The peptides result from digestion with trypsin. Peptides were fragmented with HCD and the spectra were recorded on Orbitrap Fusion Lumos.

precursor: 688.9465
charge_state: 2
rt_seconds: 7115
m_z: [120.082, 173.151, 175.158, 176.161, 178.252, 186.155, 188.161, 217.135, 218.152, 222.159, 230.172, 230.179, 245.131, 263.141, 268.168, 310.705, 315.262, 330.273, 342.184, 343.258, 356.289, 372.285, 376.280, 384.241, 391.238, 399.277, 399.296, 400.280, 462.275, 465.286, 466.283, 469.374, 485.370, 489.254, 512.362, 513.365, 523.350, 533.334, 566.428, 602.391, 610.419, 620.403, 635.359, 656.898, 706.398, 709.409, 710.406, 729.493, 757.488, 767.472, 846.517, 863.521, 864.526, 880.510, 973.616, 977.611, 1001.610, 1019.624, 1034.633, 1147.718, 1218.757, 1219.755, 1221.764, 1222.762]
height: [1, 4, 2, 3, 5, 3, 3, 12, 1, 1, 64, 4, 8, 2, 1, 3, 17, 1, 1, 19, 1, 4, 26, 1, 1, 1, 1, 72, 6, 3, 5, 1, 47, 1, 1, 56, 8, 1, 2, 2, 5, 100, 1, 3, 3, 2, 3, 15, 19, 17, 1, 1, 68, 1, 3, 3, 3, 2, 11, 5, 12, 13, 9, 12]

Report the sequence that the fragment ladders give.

The 2+ precursor at m/z 688.9465 corresponds to a neutral mass of 1375.878 Da.

The y ladder begins at 19.018 (water plus a proton) and is read from the C-terminus:
y1 376.280: +357.262 = K(+229.16)
y2 523.350: +147.070 = F
y3 620.403: +97.053 = P
y4 767.472: +147.069 = F
y5 864.526: +97.054 = P
y6 977.611: +113.085 = L/I
y7 1034.633: +57.022 = G
Taking the last y ion from MH+ leaves 342.25 = L/I with the terminal +229.16

b ladder, starting at 1.007 for a proton, read from the N-terminus:
b1 343.258: +342.251 = L/I with the terminal +229.16
b2 400.280: +57.022 = G
b3 513.365: +113.085 = L/I
b4 610.419: +97.054 = P
b5 757.488: +147.069 = F
b7 1001.610: +244.122 = a gap that could be F + P, or L/I + M
MH+ minus water minus the last b ion: 357.27 = K(+229.16)

Result: (tmt)-LGLPFPFK(tmt), 1375.863 Da (calculated). Telling L from I takes more than these masses.

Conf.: 0.99
Assigned peaks:
120.082,imm F
217.135,int PF-CO
230.172,tag ion
245.131,int PF
268.168,int GLP
315.262,a1
342.184,int PFP
343.258,b1
372.285,a2
376.280,y1
384.241,y4 2+
400.280,b2
485.370,a3
489.254,int PFPF
513.365,b3
523.350,y2
602.391,y3-H2O
610.419,b4
620.403,y3
729.493,a5
757.488,b5
767.472,y4
864.526,y5
973.616,a7
977.611,y6
1001.610,b7
1034.633,y7